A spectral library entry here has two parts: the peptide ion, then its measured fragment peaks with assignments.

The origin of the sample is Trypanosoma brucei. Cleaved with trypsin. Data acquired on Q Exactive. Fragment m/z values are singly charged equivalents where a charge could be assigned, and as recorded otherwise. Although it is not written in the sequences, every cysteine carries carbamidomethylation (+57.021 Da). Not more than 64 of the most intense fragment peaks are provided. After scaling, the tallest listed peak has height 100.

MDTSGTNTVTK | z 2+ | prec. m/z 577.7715
101.07 , 11
102.06 , 9
104.05 , 100 "imm. M"
110.07 , 29
116.07 , 5
120.08 , 9
129.10 , 90 "y1-H2O"
130.09 , 39 "y1-NH3"
136.08 , 36
147.11 , 50 "y1"
158.09 , 9
159.09 , 7
161.09 , 7 "internal TS-CO"
165.07 , 7
171.08 , 9 "internal TS-H2O"
171.11 , 9
174.06 , 24
175.12 , 43
185.06 , 6
185.09 , 6
189.09 , 12 "internal TS"
199.11 , 6
201.07 , 30
201.12 , 40 "internal TV"
217.08 , 10 "internal DT"
218.15 , 5
219.08 , 46 "a2"
229.12 , 21
230.08 , 67
245.08 , 16
247.07 , 81 "b2"
248.16 , 28 "y2"
285.01 , 6
347.23 , 10 "y3"
348.12 , 7 "b3"
355.07 , 19
445.74 , 7 "y9-H2O++"
465.47 , 5
499.76 , 11
502.22 , 6
503.25 , 6 "y10-H2O++"
516.26 , 7
525.31 , 21
526.77 , 7
562.31 , 5 "y5"
597.35 , 6
663.37 , 12 "y6"
669.29 , 16
680.26 , 32
681.27 , 46
682.26 , 17
720.39 , 78 "y7"
744.36 , 7
782.39 , 5
801.36 , 11
807.42 , 79 "y8"
809.30 , 10
810.30 , 50
908.47 , 82 "y9"
998.50 , 9
1005.47 , 15
1023.49 , 56
1026.37 , 5
1357.66 , 16
ID confidence: 99%

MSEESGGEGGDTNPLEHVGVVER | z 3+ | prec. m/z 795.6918
102.06 , 16 "imm. E"
104.05 , 24 "imm. M"
110.07 , 9 "imm. H"
129.10 , 65
136.08 , 12
146.06 , 10
175.12 , 22 "y1"
186.12 , 12
189.09 , 7 "internal SE-CO"
191.09 , 14 "a2"
199.07 , 7 "internal SE-H2O"
201.07 , 16 "b2-H2O"
213.09 , 11
214.12 , 8
217.08 , 18 "internal SE"
219.08 , 13 "b2"
229.12 , 7 "internal VE"
242.19 , 7
259.09 , 9 "internal EE"
265.12 , 12
269.13 , 8
285.14 , 9
293.11 , 19
328.11 , 8 "internal SEE-H2O"
330.11 , 34 "b3-H2O"
346.12 , 18 "internal SEE"
348.12 , 11 "b3"
392.18 , 9
403.23 , 12 "y3"
477.17 , 8 "b4"
548.28 , 13
559.32 , 44 "y5"
658.39 , 21 "y6"
676.34 , 14
739.68 , 8
761.39 , 7 "y14++"
807.38 , 38
906.45 , 24
924.49 , 24 "y8"
966.95 , 11
1069.51 , 11
1070.50 , 10
1127.50 , 10
1128.02 , 8
1134.63 , 100 "y10"
1137.52 , 55
1162.54 , 9
1198.55 , 13
1199.54 , 7
1349.58 , 26
1349.60 , 36
1358.60 , 16
1416.76 , 40
1477.70 , 11
1561.77 , 9 "y15-NH3"
1578.79 , 69 "y15"
1707.81 , 12
1764.86 , 35 "y17"
1821.88 , 69 "y18"
1891.87 , 11 "y19-NH3"
1908.91 , 86 "y19"
2019.91 , 16
2037.94 , 33 "y20"
2166.95 , 11
ID confidence: 99%